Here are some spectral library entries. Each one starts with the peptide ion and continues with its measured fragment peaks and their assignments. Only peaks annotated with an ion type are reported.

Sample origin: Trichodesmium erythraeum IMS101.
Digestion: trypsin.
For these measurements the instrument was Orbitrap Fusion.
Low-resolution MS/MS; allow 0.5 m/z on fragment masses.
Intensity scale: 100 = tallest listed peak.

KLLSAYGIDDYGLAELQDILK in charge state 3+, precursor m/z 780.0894
136.08|89 "imm(Y)"
147.13|15 "y1"
225.12|11 "b2-NH3"
242.12|17 "b2"
260.20|22 "y2"
355.26|22 "b3"
367.17|13 "b7++"
373.24|17 "y3"
442.18|23 "b4"
470.22|14 "y4-H2O"
488.25|38 "y4"
513.33|14 "b5"
598.30|12 "y5-H2O"
599.27|25 "y5-NH3"
600.31|12 "y5-NH3 M+1"
616.34|40 "y5"
617.28|15 "y5 M+1"
649.29|14 "b12++"
676.38|15 "b6"
729.45|59 "y6"
730.41|16 "y6 M+1"
733.45|25 "b7"
840.42|16 "y7-H2O"
846.44|24 "b8"
858.45|91 "y7"
859.39|40 "y7 M+1"
929.50|100 "y8"
930.53|37 "y8 M+1"
961.46|16 "b9"
1042.57|20 "y9"
1076.51|63 "b10"
1077.50|40 "b10 M+1"
1099.55|43 "y10"
1100.53|30 "y10 M+1"
1296.59|49 "b12"
1297.60|41 "b12 M+1"
Assignment confidence: almost certain, 99%

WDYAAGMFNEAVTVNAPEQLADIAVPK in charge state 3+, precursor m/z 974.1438
147.13|14 "y1"
159.12|28 "imm(W)"
226.12|25 "y2-H2O"
227.12|28 "y2-NH3"
244.19|100 "y2"
302.17|37 "b2"
343.19|23 "y3"
414.20|19 "y4"
465.15|23 "b3"
527.36|16 "y5"
579.27|22 "a5"
590.82|18 "y11++"
607.25|18 "b5"
626.31|21 "y12++"
636.27|20 "a6"
664.31|14 "b6"
713.36|20 "y7"
795.29|24 "b7"
826.36|14 "y8 or b15-H2O++"
1180.58|53 "y11"
1185.40|17 "b10"
1186.44|14 "b10 M+1"
1355.59|15 "b12"
1365.64|16 "y13"
1366.66|14 "y13 M+1"
Assignment confidence: almost certain, 99%

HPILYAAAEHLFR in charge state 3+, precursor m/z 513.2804
136.01|39 "imm(Y)"
157.07|57 "y1-H2O"
175.10|64 "y1"
207.13|23 "a2"
235.09|100 "b2"
286.67|32 "y4++"
322.07|24 "y2"
348.11|20 "b3 or b6++"
422.18|18 "y7++"
435.20|62 "y3"
436.26|23 "y3 M+1"
461.24|40 "b4"
572.28|77 "y4"
573.28|35 "y4 M+1"
596.26|20 "y10++ or a5"
624.31|24 "b5"
677.38|18 "b6-H2O"
683.30|22 "y5-H2O"
695.34|35 "b6"
701.39|73 "y5"
702.39|23 "y5 M+1"
748.39|21 "b7-H2O"
766.37|36 "b7"
772.37|66 "y6"
773.34|25 "y6 M+1"
843.37|69 "y7"
844.39|36 "y7 M+1"
914.44|57 "y8"
915.43|41 "y8 M+1"
948.44|19 "b9-H2O"
1077.53|57 "y9"
1078.48|44 "y9 M+1"
1190.50|28 "y10"
Assignment confidence: almost certain, 99%

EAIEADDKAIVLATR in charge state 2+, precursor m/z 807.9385
175.08|23 "y1"
201.10|34 "b2"
296.13|35 "b3-H2O"
330.16|23 "y3-NH3"
347.22|16 "y3"
443.09|19 "b4"
460.30|29 "y4"
514.13|26 "b5"
551.27|44 "y10++"
672.43|48 "y6"
726.30|34 "b7-H2O"
743.37|66 "y7"
744.52|22 "y7 M+1"
871.46|23 "y8"
872.45|49 "b8"
986.44|56 "y9"
1101.54|43 "y10"
1172.65|100 "y11"
1284.66|19 "y12-NH3"
1301.63|46 "y12"
Assignment confidence: almost certain, 99%

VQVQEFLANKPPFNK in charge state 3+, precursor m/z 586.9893
147.14|19 "y1"
200.12|21 "a2"
211.12|46 "b2-NH3"
228.09|74 "b2"
261.13|15 "y2"
408.18|12 "y3"
505.25|32 "y4"
506.23|14 "y4 M+1"
584.30|32 "b5"
602.30|100 "y5"
730.46|14 "y6"
766.84|12 "y13++"
844.41|21 "y7 or b7"
915.43|41 "y8 or b8"
1029.46|15 "b9"
1030.62|12 "b9 M+1"
Assignment confidence: almost certain, 99%